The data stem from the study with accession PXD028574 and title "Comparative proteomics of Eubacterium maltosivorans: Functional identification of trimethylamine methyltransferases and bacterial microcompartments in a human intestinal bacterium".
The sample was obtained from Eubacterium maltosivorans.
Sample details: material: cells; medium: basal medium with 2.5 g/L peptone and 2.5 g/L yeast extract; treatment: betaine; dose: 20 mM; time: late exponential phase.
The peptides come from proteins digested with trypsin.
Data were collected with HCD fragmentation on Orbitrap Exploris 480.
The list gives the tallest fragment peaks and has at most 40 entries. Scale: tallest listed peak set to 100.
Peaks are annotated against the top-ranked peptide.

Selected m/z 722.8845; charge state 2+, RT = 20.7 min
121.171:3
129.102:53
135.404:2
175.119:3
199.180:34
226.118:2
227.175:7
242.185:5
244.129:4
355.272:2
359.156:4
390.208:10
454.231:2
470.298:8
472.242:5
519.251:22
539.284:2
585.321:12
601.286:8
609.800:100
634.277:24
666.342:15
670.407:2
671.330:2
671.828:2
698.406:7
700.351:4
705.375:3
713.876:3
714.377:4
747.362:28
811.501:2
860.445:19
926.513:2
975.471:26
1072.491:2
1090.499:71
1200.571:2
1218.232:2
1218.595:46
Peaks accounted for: 609.800 y11++, 1090.499 y10, 1218.595 y11, 199.180 a2, 747.362 y7, 975.471 y9, 634.277 y6, 519.251 y5, 860.445 y8, 666.342 y12++, 585.321 b5, 390.208 y4, 601.286 y11-NH3++, 470.298 b4, 227.175 b2, 698.406 b6, 472.242 internal-IKDD, 242.185 internal-IK, 714.377 prec-NH3++, 359.156 internal-KDD, 244.129 internal-KD, 713.876 prec-H2O++, 175.119 y1, 926.513 b8, 355.272 b3, 1072.491 y10-H2O, 670.407 a6
Hits:
1) LIKDDLLDEGSAR (prob. 99%)
PTMs: none
Molecular formula: C61H105N17O23
Explained intensity: 86%
Bonds covered: 10 of 12
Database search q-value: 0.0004
From protein: Glutamate decarboxylase (CPZ25_017700, A0A4P9CDW7)
Neutral mass: 1443.754 Da